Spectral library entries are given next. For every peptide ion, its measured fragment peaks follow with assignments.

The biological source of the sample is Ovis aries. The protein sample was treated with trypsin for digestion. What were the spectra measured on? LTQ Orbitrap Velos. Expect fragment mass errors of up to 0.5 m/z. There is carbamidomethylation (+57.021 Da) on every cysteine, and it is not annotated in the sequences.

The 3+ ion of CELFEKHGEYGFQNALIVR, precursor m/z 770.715
262.14 18 a2
274.24 19 y2
277.29 19
290.08 66 b2
314.20 21
355.19 18
385.12 19
387.33 25 y3
389.31 40
403.19 43 b3
500.47 67 y4
571.53 49 y5
586.71 20
630.34 19
647.38 20 b10^2
654.49 18
657.54 19
665.44 17
674.63 25
679.53 26 b5
685.59 94 y6
686.53 40 y6 isotope
708.52 19
714.37 17
740.19 21
741.73 20
743.92 27
796.56 21 y7-NH3
807.59 22 b6 or y14-H2O^2
813.62 100 y7
814.60 29 y7 isotope
817.10 23
821.51 24
870.61 19 b14^2
881.40 37 y15^2
887.65 33
905.91 19 b15^2
917.78 20
927.74 19
938.27 65
939.16 17
946.76 25
948.64 17
954.98 43 y16^2
960.73 21 y8
961.68 34
965.31 17
974.48 23
1000.73 28
1006.83 35
1011.41 59 y17^2
1012.19 31
1017.71 83 y9
1018.76 55 y9 isotope
1019.69 30
1067.23 22
1076.57 18
1095.63 34
1122.78 17
1129.97 23
1130.84 18
1180.85 28 y10
1181.79 19 y10 isotope
1366.96 20 y12
P(correct): 99%